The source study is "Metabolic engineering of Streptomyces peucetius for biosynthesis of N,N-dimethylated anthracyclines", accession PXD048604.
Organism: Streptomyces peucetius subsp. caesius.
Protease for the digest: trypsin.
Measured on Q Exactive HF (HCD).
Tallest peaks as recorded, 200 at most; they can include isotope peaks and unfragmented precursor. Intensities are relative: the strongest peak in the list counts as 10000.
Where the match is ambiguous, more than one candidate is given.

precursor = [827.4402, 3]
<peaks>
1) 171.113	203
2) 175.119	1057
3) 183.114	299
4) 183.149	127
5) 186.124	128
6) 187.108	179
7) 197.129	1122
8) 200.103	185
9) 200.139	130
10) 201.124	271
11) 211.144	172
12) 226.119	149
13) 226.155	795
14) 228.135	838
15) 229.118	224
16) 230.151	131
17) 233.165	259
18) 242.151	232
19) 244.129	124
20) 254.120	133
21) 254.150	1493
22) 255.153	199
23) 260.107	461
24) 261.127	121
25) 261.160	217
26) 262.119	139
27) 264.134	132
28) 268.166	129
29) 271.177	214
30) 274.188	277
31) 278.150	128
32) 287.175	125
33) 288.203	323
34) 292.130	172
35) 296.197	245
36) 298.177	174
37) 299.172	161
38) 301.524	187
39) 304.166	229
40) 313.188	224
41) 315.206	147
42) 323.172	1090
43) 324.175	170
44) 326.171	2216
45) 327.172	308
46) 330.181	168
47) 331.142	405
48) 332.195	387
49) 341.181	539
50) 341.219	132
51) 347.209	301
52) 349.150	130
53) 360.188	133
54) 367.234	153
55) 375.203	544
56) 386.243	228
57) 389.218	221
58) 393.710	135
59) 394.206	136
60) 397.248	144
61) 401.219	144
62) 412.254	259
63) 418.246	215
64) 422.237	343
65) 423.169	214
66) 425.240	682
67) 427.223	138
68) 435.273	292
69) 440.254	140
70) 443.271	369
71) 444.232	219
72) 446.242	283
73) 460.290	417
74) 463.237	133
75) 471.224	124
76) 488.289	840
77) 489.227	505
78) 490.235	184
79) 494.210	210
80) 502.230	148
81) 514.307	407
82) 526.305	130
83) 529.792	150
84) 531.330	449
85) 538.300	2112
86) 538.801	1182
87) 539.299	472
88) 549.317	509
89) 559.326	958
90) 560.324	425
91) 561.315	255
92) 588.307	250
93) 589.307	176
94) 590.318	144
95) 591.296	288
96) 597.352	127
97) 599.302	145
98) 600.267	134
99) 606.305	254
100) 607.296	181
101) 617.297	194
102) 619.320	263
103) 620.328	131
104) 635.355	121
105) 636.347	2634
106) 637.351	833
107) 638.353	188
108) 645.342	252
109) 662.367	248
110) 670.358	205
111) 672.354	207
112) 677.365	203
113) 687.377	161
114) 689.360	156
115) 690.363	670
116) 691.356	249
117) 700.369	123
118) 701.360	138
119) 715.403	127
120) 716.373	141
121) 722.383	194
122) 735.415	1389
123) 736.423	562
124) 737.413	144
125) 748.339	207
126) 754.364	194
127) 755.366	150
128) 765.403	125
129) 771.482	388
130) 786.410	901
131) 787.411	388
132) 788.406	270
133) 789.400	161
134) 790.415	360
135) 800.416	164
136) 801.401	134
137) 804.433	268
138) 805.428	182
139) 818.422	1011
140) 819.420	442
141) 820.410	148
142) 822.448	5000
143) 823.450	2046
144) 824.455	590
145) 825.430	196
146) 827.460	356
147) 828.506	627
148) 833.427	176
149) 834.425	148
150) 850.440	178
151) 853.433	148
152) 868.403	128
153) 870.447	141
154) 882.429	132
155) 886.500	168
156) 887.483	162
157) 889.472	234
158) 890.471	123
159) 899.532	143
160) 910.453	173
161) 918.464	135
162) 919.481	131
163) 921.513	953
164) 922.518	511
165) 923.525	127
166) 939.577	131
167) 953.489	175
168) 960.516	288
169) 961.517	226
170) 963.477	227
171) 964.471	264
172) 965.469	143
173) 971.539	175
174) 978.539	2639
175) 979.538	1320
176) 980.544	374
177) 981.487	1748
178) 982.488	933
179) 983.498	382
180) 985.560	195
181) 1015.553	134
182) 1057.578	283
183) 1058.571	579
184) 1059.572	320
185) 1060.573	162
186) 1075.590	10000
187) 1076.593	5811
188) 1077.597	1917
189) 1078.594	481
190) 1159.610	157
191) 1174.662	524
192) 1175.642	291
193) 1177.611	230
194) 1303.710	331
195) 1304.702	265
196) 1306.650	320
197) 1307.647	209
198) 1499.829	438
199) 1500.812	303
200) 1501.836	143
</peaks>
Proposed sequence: AGVFLAMQYPVEVPGVSVSNFLR
Match confidence: 99%
Formula: C115H178N28O31S; Precursor error: +2.2 ppm; Explained intensity: 76%; Protein: Fe-S cluster assembly ATPase SufC (sufC, A0ABY6I3L4); Protein positions: 84-106
What each peak is:
1075.590  y10
1076.593  y10 isotope
822.448  y7
978.539  y9
636.347  y5
326.171  PVE internal
538.300  y10^2+
823.450  y7 isotope
1077.597  y10 2nd isotope
981.487  b9
254.150  VPG internal
735.415  y6
979.538  y9 isotope
538.801  y10^2+ isotope
197.129  PV internal
175.119  y1
818.422  b8
559.326  b6
921.513  y8
982.488  b9 isotope
488.289  b5
228.135  b3
637.351  y5 isotope
425.240  PVEV internal
690.363  b7
824.455  y7 2nd isotope
1058.571  y10-NH3
736.423  y6 isotope
375.203  b4
341.181  PGVS internal
1174.662  y11
922.518  y8 isotope
549.317  y4
1078.594  y10 3rd isotope
539.299  y10^2+ 2nd isotope
260.107  MQ internal
531.330  a6
819.420  b8 isotope
1499.829  y14
560.324  b6 isotope
460.290  a5
331.142  AMQ internal
332.195  FLA internal
983.498  b9 2nd isotope
980.544  y9 2nd isotope
1303.710  y12
288.203  y2
1306.650  b12
1059.572  y10-NH3 isotope
327.172  PVE internal isotope
347.209  a4
435.273  y3
960.516  y9-H2O
1057.578  y10-H2O
201.124  VE-CO internal
804.433  y7-H2O
1304.702  y12 isotope
964.471  b9-NH3
619.320  y5-NH3
233.165  FL-CO internal
662.367  a7
1177.611  b11
304.166  GVF internal
963.477  b9-H2O
961.517  y9-H2O isotope
229.118  VE internal
261.160  FL internal
418.246  y3-NH3
271.177  y2-NH3
423.169  MQY internal
494.210  AMQY internal
1307.647  b12 isotope
672.354  b7-H2O
255.153  VPG internal isotope
638.353  y5 2nd isotope
187.108  VS internal
953.489  a9
292.130  QY internal
800.416  b8-H2O
1060.573  y10-NH3 2nd isotope
1159.610  b11-H2O
529.792  y10-NH3^2+
226.119  GVS-H2O internal
965.469  b9-NH3 isotope
440.254  PGVSV internal
262.119  NF internal
801.401  b8-NH3
463.237  FLAM internal
264.134  QY-CO internal
620.328  y5-NH3 isotope
349.150  SNF internal
200.139  a3
923.525  y8 2nd isotope
244.129  GVS internal